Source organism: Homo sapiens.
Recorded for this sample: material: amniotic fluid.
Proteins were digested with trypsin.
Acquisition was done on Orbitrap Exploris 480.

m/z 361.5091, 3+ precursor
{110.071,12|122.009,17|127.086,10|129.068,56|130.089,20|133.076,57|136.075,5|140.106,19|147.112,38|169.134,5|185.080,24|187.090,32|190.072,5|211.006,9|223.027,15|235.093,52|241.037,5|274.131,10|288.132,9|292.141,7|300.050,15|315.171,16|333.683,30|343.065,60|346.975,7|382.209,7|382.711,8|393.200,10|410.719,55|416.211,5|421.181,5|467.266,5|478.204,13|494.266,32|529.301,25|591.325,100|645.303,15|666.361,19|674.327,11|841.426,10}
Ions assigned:
410.719: y8^2
235.093: a2
147.112: y1
333.683: y6^2
529.301: y5
666.361: y6
122.009: a1
110.071: H immonium
382.209: y7^2
292.141: int(GPH)
421.181: int(PHGE)
467.266: y9^2
Sequences that fit:
* C[+45.9877]LGPHGEPVK (prob. 0.99)
Modifications: methylthio (MMTS) blocking on C1
Molecular formula: C46H75N13O13S2
Precursor mass error: +0.6 ppm
Backbone bonds with an ion: 6 of 9
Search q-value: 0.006
From protein: Mucin-5AC (MUC5AC, P98088)
Residues: 5278-5287
Order not shown by the fragments: G6-V9